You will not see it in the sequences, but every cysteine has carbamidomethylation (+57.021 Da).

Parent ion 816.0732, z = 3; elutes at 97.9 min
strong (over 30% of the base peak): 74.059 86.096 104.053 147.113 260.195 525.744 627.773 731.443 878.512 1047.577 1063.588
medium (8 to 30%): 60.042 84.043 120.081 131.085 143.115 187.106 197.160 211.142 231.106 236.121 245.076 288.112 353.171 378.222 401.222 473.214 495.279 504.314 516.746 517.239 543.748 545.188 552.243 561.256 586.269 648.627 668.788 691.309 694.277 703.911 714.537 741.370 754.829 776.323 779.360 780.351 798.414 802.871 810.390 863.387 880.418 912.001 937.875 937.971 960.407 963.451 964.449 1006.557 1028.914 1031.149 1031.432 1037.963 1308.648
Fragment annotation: 147.11 y1 +K, 74.06 y1++, 260.20 y2 +L, 504.31 y4 +ML, 731.44 y6 +LN, 878.51 y7 +F, 1006.56 y8 +Q, 1063.59 y9 +G, 779.36 b6, 880.42 b7 +T, 627.77 b11++, 495.28 y8-NH3++, 517.24 b4-H2O, 863.39 b7-NH3, 963.45 b8-H2O, 964.45 b8-NH3, 525.74 b9-H2O++, 561.26 b10-H2O++, 776.32 b14-NH3++, 810.39 prec-NH3+++, 245.08 int DE, 84.04 imm. E-H2O, 86.10 imm. L/I, 104.05 imm. M, 120.08 imm. F
Sequence: HPWNIMTTSADEGQFLNMLLK, probability 99%
Molecular formula: C109H168N28O32S2
Monoisotopic mass: 2445.1821 Da
Bonds covered: 10 of 20
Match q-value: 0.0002
Measured neutral mass: 2445.198 Da

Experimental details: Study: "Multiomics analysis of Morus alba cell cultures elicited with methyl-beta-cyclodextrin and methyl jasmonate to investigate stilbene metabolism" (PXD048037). The origin of the sample is Morus alba. Sample details: material: suspension culture cells; extract: total protein, phenol extraction, tryptic digest; time: 24 h. Proteins were digested with trypsin. Precursors were fragmented using CID; instrument: 6550 iFunnel Q-TOF LC/MS.